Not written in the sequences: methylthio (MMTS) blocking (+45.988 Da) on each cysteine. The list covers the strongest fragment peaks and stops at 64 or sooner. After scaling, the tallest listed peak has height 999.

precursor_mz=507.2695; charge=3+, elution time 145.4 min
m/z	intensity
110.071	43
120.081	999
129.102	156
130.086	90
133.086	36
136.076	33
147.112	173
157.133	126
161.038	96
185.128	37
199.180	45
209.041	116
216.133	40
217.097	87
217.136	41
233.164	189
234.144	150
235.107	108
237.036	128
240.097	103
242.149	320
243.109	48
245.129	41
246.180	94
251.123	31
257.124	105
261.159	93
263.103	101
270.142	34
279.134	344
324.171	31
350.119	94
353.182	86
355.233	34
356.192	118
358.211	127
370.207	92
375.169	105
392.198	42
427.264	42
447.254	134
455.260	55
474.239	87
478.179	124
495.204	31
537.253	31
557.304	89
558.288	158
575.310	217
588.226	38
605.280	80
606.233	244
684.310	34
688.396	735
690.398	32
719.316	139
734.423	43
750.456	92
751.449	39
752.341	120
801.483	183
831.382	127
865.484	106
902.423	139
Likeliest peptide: SCLQQLILQNVSK, 99%
Modified residues: only the fixed ones; Elemental formula: C64H114N18O20S2; Theoretical neutral mass: 1518.7898 Da; Mass error: -2.1 ppm; Share of listed intensity explained: 42%; Bond coverage: 10 of 12; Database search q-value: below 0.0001; Protein: ADP-ribosylation factor guanine nucleotide-exchange factor SEC7 (SEC7, P11075); Observed mass: 1518.787 Da; Stretches of unproven order: S1-C2, N10-V11
Marked peaks: [(147.11, "y1+"), (234.14, "y2+"), (447.25, "y4+"), (575.31, "y5+"), (688.40, "y6+"), (801.48, "y7+"), (237.04, "b2+"), (350.12, "b3+"), (478.18, "b4+"), (606.23, "b5+"), (719.32, "b6+"), (129.10, "y1-H2O+"), (130.09, "y1-NH3+"), (216.13, "y2-H2O+"), (557.30, "y5-H2O+"), (558.29, "y5-NH3+"), (588.23, "b5-H2O+"), (209.04, "a2+"), (355.23, "int QLI"), (356.19, "int LQN"), (370.21, "int LQQ"), (455.26, "int LQNV")]

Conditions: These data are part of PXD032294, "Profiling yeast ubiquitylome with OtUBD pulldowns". Derived from Saccharomyces cerevisiae. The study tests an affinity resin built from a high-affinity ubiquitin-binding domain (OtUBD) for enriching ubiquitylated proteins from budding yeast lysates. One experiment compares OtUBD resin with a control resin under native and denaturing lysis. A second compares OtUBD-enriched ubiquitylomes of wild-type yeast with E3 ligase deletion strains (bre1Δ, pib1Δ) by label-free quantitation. Yeast grown in YPD to mid-log phase and lysed by cryogrinding with NEM. Lysate was native or urea-denatured, then pulled down with OtUBD or control resin and eluted with glycine pH 2.5. Proteins were MMTS-alkylated, trypsin-digested and analysed by LC-MS/MS on a Q Exactive. Conditions of this sample: material: whole cell lysate, affinity pulldown eluate; medium: YPD; time: mid-exponential phase. Proteolysis was carried out with trypsin. Spectrometer: Q Exactive.